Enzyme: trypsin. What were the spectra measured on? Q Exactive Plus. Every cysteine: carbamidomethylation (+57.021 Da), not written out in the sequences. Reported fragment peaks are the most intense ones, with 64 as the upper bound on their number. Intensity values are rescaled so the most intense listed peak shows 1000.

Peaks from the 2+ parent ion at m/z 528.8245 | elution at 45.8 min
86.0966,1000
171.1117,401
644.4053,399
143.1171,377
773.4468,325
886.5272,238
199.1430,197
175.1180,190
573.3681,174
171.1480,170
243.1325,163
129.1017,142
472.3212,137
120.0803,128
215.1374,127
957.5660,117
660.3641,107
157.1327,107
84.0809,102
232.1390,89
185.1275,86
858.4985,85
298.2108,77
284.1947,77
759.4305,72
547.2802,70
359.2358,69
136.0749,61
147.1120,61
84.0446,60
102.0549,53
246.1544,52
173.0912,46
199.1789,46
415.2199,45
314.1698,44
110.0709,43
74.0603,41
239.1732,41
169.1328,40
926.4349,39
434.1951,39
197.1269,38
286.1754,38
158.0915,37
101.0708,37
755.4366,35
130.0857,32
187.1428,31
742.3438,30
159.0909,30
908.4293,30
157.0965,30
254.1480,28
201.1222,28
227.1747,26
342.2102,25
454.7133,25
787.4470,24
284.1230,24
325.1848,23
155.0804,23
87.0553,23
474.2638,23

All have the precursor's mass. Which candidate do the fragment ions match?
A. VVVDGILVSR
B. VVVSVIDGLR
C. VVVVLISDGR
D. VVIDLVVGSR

VVVVLISDGR, candidate C. In terms of matched b and y ions, the counts are 7 for A, 6 for B, 10 for C and 4 for D.

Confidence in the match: firm
Marked peaks: 86.10 [Imm-L/I], 199.14 [b_2], 175.12 [y_1], 171.15 [a_2], 957.57 [y_9], 660.36 [y_6], 232.14 [y_2], 858.50 [y_8], 298.21 [b_3], 759.43 [y_7], 547.28 [y_5], 434.20 [y_4], 158.09 [y_1-NH3]